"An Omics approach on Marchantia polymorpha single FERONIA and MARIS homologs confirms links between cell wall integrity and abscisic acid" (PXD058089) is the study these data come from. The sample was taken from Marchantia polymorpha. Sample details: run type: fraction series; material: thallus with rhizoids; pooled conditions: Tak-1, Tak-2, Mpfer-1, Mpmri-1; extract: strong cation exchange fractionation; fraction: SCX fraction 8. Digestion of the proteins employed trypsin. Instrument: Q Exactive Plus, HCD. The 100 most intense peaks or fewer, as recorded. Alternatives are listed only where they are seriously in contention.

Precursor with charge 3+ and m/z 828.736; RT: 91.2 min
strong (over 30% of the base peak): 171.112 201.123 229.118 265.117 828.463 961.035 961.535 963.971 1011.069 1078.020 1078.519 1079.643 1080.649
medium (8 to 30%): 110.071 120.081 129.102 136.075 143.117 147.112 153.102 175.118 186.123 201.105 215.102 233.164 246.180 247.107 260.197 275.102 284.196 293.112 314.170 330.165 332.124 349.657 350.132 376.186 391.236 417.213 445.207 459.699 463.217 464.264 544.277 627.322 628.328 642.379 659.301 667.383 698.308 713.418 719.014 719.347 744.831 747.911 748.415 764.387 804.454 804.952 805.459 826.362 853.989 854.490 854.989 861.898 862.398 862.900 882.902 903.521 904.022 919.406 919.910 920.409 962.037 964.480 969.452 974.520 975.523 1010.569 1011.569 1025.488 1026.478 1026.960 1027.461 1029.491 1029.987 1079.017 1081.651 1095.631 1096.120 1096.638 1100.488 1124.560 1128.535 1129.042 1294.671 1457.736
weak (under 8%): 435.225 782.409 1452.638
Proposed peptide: DITPMGGFAHYGIVNEDYLMIK - 99%
Modifications: none
Calculated monoisotopic mass: 2483.1865 Da
Share of listed intensity explained: 36%
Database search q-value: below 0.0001
Organism: Marchantia polymorpha
Peak labels: 110.071: imm H, 120.081: imm F, 129.102: y1-H2O, 136.075: imm Y, 147.112: y1, 201.123: a2, 229.118: b2, 260.197: y2, 330.165: b3, 391.236: y3, 667.383: y5, 719.014: y19+++, 719.347: y19+++ isotope, 782.409: y6, 963.971: y17++, 964.480: y17++ isotope, 1025.488: y8, 1029.491: y18++, 1029.987: y18++ isotope, 1078.020: y19++, 1078.519: y19++ isotope, 1079.017: y19++ 2nd isotope, 1124.560: y9, 1128.535: y20++, 1129.042: y20++ isotope, 1294.671: y11, 1457.736: y12